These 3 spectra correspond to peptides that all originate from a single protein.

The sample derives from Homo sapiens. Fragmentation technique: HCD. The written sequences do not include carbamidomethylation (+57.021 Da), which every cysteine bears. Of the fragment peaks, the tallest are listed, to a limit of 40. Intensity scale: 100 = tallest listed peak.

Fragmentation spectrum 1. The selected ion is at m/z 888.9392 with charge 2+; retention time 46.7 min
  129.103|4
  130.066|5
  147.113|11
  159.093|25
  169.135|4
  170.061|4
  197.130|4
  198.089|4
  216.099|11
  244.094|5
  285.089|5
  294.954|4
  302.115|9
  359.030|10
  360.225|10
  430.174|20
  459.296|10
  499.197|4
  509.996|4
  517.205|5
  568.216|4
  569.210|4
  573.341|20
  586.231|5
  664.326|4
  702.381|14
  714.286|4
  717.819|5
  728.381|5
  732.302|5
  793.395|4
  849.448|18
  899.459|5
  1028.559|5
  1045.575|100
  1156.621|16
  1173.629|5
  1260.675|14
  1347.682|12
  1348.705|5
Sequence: WDQSSQPVFENVNVK (99%)
Assigned peaks:
  129.103|4 [y1-18]
  130.066|5 [unknown]
  147.113|11 [y1]
  159.093|25 [imm. W]
  169.135|4 [int PV-28]
  170.061|4 [unknown]
  197.130|4 [int PV]
  198.089|4 [int QS-18]
  216.099|11 [int QS]
  244.094|5 [int DQ]
  285.089|5 [unknown]
  294.954|4 [unknown]
  302.115|9 [b2]
  359.030|10 [unknown]
  360.225|10 [y3]
  430.174|20 [b3]
  459.296|10 [y4]
  499.197|4 [b4-18]
  509.996|4 [unknown]
  517.205|5 [b4]
  568.216|4 [unknown]
  569.210|4 [unknown]
  573.341|20 [y5]
  586.231|5 [b5-18]
  664.326|4 [unknown]
  702.381|14 [y6]
  714.286|4 [b6-18]
  717.819|5 [unknown]
  728.381|5 [unknown]
  732.302|5 [b6]
  793.395|4 [unknown]
  849.448|18 [y7]
  899.459|5 [unknown]
  1028.559|5 [y9-17]
  1045.575|100 [y9]
  1156.621|16 [y10-17]
  1173.629|5 [y10]
  1260.675|14 [y11]
  1347.682|12 [y12]
  1348.705|5 [unknown]

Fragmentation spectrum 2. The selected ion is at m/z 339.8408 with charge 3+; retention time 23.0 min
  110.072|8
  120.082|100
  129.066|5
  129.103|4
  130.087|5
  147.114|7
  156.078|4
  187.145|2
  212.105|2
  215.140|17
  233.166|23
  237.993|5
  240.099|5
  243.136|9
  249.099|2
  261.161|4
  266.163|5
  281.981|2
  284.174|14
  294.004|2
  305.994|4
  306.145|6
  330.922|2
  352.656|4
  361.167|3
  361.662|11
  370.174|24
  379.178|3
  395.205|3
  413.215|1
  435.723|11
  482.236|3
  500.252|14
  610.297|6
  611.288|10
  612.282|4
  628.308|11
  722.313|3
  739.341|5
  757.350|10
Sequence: FLEQSEHK (99%)
Assigned peaks:
  110.072|8 [imm. H]
  120.082|100 [imm. F]
  129.066|5 [unknown]
  129.103|4 [y1-18]
  130.087|5 [y1-17]
  147.114|7 [y1]
  156.078|4 [unknown]
  187.145|2 [unknown]
  212.105|2 [unknown]
  215.140|17 [int LE-28]
  233.166|23 [a2]
  237.993|5 [unknown]
  240.099|5 [unknown]
  243.136|9 [int LE]
  249.099|2 [unknown]
  261.161|4 [b2]
  266.163|5 [y2-18]
  281.981|2 [unknown]
  284.174|14 [y2]
  294.004|2 [unknown]
  305.994|4 [unknown]
  306.145|6 [y5-17(2+)]
  330.922|2 [unknown]
  352.656|4 [unknown]
  361.167|3 [unknown]
  361.662|11 [unknown]
  370.174|24 [y6-18(2+)]
  379.178|3 [y6(2+)]
  395.205|3 [y3-18]
  413.215|1 [y3]
  435.723|11 [y7(2+)]
  482.236|3 [y4-18]
  500.252|14 [y4]
  610.297|6 [y5-18]
  611.288|10 [y5-17]
  612.282|4 [unknown]
  628.308|11 [y5]
  722.313|3 [unknown]
  739.341|5 [y6-18]
  757.350|10 [y6]

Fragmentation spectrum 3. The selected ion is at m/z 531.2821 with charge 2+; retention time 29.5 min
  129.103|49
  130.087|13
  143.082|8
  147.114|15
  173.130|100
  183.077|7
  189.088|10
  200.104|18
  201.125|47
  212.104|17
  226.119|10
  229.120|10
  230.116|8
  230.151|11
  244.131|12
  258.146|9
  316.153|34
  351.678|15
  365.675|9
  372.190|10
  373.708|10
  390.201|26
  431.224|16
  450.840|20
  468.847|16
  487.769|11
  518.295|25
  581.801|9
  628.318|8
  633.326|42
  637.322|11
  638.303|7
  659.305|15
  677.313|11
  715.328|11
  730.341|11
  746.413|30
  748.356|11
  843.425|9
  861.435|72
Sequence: SLDIDKNEK (99%)
Assigned peaks:
  129.103|49 [y1-18]
  130.087|13 [y1-17]
  143.082|8 [unknown]
  147.114|15 [y1]
  173.130|100 [a2]
  183.077|7 [unknown]
  189.088|10 [unknown]
  200.104|18 [unknown]
  201.125|47 [b2]
  212.104|17 [unknown]
  226.119|10 [unknown]
  229.120|10 [int LD]
  230.116|8 [unknown]
  230.151|11 [unknown]
  244.131|12 [int DK]
  258.146|9 [y2-18]
  316.153|34 [b3]
  351.678|15 [unknown]
  365.675|9 [unknown]
  372.190|10 [y3-18]
  373.708|10 [y6(2+)]
  390.201|26 [y3]
  431.224|16 [y7(2+)]
  450.840|20 [unknown]
  468.847|16 [unknown]
  487.769|11 [y8(2+)]
  518.295|25 [y4]
  581.801|9 [unknown]
  628.318|8 [unknown]
  633.326|42 [y5]
  637.322|11 [unknown]
  638.303|7 [unknown]
  659.305|15 [unknown]
  677.313|11 [unknown]
  715.328|11 [unknown]
  730.341|11 [unknown]
  746.413|30 [y6]
  748.356|11 [unknown]
  843.425|9 [y7-18]
  861.435|72 [y7]

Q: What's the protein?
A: BRCA1-A complex subunit RAP80 (UIMC1, Q96RL1).

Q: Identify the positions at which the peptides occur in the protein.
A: WDQSSQPVFENVNVK (201-215), SLDIDKNEK (554-562), FLEQSEHK (628-635).

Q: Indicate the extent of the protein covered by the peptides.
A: The peptides include 32 of the 719 residues of the protein (4%).